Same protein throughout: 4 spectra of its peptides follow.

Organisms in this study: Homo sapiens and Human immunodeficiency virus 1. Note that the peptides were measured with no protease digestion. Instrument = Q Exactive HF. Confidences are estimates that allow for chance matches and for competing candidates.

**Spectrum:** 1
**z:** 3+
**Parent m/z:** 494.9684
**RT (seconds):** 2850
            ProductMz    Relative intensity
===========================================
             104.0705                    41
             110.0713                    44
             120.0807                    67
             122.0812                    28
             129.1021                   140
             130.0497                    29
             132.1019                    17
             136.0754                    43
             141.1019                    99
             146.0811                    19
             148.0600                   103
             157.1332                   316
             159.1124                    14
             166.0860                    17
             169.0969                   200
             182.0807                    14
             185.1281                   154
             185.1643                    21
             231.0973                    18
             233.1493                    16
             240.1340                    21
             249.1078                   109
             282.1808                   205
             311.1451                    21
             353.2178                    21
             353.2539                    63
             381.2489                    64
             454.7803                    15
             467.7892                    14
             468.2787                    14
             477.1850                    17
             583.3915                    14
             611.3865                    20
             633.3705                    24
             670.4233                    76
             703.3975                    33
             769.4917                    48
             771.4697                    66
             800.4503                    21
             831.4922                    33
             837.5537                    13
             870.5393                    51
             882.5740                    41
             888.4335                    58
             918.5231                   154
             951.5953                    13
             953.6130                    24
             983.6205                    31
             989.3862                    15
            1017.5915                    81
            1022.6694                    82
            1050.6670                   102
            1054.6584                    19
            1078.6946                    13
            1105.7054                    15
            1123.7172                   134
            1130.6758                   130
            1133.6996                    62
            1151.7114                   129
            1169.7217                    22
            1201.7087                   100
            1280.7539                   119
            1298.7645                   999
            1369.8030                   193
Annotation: 148.0600 y1 +E | 249.1078 y2 +T | 703.3975 y6 | 831.4922 y7 +K | 918.5231 y8 +S | 1017.5915 y9 +V | 1130.6758 y10 +L | 1201.7087 y11 +A | 1298.7645 y12 +P | 1369.8030 y13 +A | 185.1281 b2 +IA | 282.1808 b3 +P | 353.2178 b4 +A | 130.0497 y1-H2O | 231.0973 y2-H2O | 1280.7539 y12-H2O | 157.1332 a2 | 141.1019 internal AP-CO | 169.0969 internal AP | 240.1340 internal APA | 381.2489 internal PALV | 468.2787 internal PALVS
Leading candidate: IAPALVSKKLNVTE
Chance of being right: 99%
Next best: none in contention

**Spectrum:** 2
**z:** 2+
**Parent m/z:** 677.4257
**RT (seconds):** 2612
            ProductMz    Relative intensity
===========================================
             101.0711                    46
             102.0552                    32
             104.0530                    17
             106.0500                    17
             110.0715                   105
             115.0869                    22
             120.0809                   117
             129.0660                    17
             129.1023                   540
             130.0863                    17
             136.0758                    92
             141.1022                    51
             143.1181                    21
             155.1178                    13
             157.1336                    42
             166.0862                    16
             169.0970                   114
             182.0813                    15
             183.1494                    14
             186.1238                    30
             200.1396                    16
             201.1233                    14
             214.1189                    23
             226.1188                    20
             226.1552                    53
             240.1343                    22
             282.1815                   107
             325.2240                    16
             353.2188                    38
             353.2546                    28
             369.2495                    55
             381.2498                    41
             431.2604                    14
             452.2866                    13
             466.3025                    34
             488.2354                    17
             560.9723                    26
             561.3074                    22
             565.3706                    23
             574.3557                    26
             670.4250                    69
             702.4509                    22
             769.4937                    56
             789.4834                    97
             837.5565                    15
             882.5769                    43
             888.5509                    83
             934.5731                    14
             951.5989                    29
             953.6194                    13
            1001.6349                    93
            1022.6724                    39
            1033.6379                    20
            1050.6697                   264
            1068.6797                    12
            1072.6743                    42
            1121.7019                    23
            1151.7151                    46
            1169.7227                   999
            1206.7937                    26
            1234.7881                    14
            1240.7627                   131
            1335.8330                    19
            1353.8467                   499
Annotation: 574.3557 y5 | 702.4509 y6 +K | 789.4834 y7 +S | 888.5509 y8 +V | 1001.6349 y9 +L | 1072.6743 y10 +A | 1169.7227 y11 +P | 1240.7627 y12 +A | 282.1815 b3 +IAP | 353.2188 b4 +A | 466.3025 b5 +L | 565.3706 b6 +V | 1234.7881 b12 | 102.0552 y1-H2O | 201.1233 y2-H2O | 1151.7151 y11-H2O | 157.1336 a2 | 325.2240 a4 | 1206.7937 a12 | 1353.8467 parent | 240.1343 internal APA | 381.2498 internal PALV
Leading candidate: IAPALVSKKLNVT
Chance of being right: 99%
Next best: none in contention

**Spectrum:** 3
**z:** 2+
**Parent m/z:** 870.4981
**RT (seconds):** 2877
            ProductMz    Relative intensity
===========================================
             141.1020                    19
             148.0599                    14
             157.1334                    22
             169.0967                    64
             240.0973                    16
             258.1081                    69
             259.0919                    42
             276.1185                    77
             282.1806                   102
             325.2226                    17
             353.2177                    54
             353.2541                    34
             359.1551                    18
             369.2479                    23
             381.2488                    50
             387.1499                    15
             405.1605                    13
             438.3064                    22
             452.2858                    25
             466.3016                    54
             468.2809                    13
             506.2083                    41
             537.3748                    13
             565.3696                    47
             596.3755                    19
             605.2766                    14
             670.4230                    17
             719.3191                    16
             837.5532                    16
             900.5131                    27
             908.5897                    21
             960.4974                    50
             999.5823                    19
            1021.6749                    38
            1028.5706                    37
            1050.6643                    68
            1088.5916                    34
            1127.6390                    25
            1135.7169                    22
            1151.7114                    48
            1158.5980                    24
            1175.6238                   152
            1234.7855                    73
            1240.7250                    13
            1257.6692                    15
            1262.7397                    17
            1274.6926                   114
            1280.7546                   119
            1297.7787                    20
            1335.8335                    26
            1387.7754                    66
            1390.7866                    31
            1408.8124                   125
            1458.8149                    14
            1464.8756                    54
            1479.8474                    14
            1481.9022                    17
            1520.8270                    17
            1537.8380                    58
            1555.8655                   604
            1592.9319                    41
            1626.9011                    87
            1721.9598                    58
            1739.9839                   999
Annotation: 148.0599 y1 +E | 276.1185 y2 +Q | 405.1605 y3 +E | 506.2083 y4 +T | 605.2766 y5 +V | 719.3191 y6 +N | 960.4974 y8 +KL | 1088.5916 y9 +K | 1175.6238 y10 +S | 1274.6926 y11 +V | 1387.7754 y12 +L | 1458.8149 y13 +A | 1555.8655 y14 +P | 1626.9011 y15 +A | 282.1806 b3 +IAP | 353.2177 b4 +A | 466.3016 b5 +L | 565.3696 b6 +V | 908.5897 b9 +SKK | 1021.6749 b10 +L | 1135.7169 b11 +N | 1234.7855 b12 +V | 1335.8335 b13 +T | 1464.8756 b14 +E | 1592.9319 b15 +Q | 258.1081 y2-H2O | 259.0919 y2-NH3 | 387.1499 y3-H2O | 1158.5980 y10-NH3 | 1257.6692 y11-NH3 | 157.1334 a2 | 325.2226 a4 | 438.3064 a5 | 537.3748 a6 | 1739.9839 parent | 141.1020 internal AP-CO | 169.0967 internal AP | 359.1551 internal TEQ | 381.2488 internal PALV | 468.2809 internal PALVS | 596.3755 internal PALVSK
Leading candidate: IAPALVSKKLNVTEQE
Chance of being right: 99%
Next best: none in contention

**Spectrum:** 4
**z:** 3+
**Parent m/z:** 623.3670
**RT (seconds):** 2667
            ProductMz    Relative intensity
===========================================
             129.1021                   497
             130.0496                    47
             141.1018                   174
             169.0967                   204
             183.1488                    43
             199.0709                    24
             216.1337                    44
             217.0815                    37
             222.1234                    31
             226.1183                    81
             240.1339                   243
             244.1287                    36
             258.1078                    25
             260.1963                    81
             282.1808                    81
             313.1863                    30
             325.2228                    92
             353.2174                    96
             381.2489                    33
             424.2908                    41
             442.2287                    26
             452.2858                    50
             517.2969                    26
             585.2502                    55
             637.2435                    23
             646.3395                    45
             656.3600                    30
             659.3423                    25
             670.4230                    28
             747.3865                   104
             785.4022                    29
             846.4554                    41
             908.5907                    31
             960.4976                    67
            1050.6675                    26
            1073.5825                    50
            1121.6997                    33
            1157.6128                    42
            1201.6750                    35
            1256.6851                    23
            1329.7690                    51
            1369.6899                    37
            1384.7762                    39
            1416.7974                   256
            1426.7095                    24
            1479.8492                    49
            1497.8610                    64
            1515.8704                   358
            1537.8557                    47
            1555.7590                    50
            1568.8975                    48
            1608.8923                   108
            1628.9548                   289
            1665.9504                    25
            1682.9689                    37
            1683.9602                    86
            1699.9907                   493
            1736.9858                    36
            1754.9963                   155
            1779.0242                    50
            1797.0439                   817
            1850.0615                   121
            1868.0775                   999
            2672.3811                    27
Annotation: 260.1963 y2 +KI | 517.2969 y4 +QE | 646.3395 y5 +E | 747.3865 y6 +T | 846.4554 y7 +V | 960.4976 y8 +N | 1073.5825 y9 +L | 1201.6750 y10 +K | 1329.7690 y11 +K | 1416.7974 y12 +S | 1515.8704 y13 +V | 1628.9548 y14 +L | 1699.9907 y15 +A | 1797.0439 y16 +P | 169.0967 b2 +AP | 240.1339 b3 +A | 353.2174 b4 +L | 452.2858 b5 +V | 908.5907 b9 | 1121.6997 b11 +NV | 1479.8492 b14 +TEQ | 1608.8923 b15 +E | 1736.9858 b16 +K | 1497.8610 y13-H2O | 1682.9689 y15-NH3 | 1779.0242 y16-H2O | 222.1234 b3-H2O | 141.1018 a2 | 325.2228 a4 | 424.2908 a5 | 1868.0775 parent | 216.1337 internal SK | 258.1078 internal EQ | 282.1808 internal PAL | 381.2489 internal PALV
Leading candidate: APALVSKKLNVTEQEKI
Chance of being right: 99%
Next best: none in contention

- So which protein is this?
  Alpha-enolase (ENO1, P06733, Homo sapiens).

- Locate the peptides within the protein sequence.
  IAPALVSKKLNVT (73-85), IAPALVSKKLNVTE (73-86), IAPALVSKKLNVTEQE (73-88), APALVSKKLNVTEQEKI (74-90).

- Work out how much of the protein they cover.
  Together they cover 18 out of 434 residues (4%).